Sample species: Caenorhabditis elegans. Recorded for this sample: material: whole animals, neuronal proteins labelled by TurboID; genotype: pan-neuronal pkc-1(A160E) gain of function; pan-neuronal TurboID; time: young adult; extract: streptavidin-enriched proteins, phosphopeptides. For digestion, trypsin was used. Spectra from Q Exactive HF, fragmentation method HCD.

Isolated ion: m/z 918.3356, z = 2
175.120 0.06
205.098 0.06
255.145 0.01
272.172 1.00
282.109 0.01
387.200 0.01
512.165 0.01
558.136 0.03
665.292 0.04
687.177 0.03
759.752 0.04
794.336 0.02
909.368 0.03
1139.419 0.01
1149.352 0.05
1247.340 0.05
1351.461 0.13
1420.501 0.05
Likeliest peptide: FGLPS[Phospho]DDDDEYDDPR
Match confidence: confident
PTMs: phosphorylation on S5 | Molecular formula: C74H103N18O35P | Theoretical neutral mass: 1834.6571 Da | Matched intensity: 78% | Cleavages seen: 9 of 14 | Precursor neutral mass: 1834.657 Da
Annotation: 175.12 = y1, 272.17 = y2, 387.20 = y3, 665.29 = y5, 794.34 = y6, 909.37 = y7, 1139.42 = y9, 759.75 = y12 2+, 205.10 = b2, 255.15 = y2-NH3